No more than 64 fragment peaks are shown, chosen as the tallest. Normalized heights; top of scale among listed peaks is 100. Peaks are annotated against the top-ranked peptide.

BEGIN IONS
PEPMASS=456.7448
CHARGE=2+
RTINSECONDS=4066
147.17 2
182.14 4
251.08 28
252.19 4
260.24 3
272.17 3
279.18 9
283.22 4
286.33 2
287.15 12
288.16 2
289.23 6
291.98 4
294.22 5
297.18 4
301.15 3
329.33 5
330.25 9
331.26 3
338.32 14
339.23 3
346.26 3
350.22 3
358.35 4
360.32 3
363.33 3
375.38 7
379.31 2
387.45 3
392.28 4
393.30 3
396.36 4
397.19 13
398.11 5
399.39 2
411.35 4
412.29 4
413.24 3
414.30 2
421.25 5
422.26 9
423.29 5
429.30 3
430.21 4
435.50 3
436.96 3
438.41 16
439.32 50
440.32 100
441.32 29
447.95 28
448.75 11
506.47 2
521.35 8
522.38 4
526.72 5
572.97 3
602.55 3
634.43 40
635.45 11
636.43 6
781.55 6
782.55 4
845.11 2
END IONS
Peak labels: 147.17 -> y1, 294.22 -> y2, 521.35 -> y4, 634.43 -> y5, 279.18 -> b2, 392.28 -> b3, 251.08 -> a2, 447.95 -> prec-H2O 2+, 522.38 -> y4 13C, 635.45 -> y5 13C
Shortlist:
- DYLNLFK - secure
Chemical formula: C44H65N9O12
Precursor error: -0.2 ppm
Intensity explained: 25%

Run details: Organism: Clostridioides difficile 050-P50-2011. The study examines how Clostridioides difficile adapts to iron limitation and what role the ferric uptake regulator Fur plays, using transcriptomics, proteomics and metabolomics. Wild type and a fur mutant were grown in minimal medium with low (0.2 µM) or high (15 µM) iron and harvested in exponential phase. Proteins were digested with trypsin. Which instrument and fragmentation? LTQ Orbitrap Elite and CID. MS2 resolution: low (0.5 m/z tolerance).